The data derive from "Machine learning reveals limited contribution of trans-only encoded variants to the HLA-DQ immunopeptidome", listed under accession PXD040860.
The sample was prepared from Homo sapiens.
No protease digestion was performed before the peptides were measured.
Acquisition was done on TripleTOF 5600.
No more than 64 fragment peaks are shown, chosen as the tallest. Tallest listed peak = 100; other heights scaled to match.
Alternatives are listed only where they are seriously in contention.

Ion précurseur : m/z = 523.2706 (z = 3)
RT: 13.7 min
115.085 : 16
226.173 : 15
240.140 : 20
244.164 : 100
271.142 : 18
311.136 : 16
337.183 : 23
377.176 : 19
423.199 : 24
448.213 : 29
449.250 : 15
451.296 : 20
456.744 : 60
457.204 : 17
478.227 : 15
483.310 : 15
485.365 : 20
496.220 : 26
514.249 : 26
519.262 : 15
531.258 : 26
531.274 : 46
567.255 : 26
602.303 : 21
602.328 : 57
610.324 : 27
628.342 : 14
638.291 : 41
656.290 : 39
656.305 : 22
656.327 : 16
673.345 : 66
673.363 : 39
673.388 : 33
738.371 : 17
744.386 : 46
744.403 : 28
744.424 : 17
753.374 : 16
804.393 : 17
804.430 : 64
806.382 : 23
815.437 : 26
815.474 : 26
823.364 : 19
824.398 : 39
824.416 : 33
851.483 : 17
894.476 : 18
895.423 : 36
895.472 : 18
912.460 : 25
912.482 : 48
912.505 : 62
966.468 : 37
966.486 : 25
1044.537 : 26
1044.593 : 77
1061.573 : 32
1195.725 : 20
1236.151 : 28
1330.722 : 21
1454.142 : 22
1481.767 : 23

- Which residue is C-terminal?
  K, lysine.

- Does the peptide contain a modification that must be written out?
  No, none to report.

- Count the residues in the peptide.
  The peptide is 19 residues long.

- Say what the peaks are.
  115.085 = a2+ | 244.164 = y2+ | 271.142 = b4+ | 337.183 = y7++ | 448.213 = y10-NH3++ | 456.744 = y10++ | 457.204 = b6+ | 514.249 = y5-NH3+ | 531.274 = y5+ | 567.255 = b8-H2O+ | 602.303 = y6+ | 638.291 = b9-H2O+ | 656.305 = b9+ | 656.327 = y7-NH3+ | 673.345 = y7+ | 744.386 = y8+ | 753.374 = b10+ | 806.382 = b11-H2O+ | 815.437 = y9+ | 824.398 = b11+ | 894.476 = y10-H2O+ | 895.423 = b12+ | 895.472 = y10-NH3+ | 912.482 = y10+ | 966.468 = b13+ | 966.486 = y11-NH3+

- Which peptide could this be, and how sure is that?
  AAGAEGAGAPAAAASAEPK - 90%

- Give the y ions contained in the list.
  y2, y5, y6, y7, y8, y9 and y10.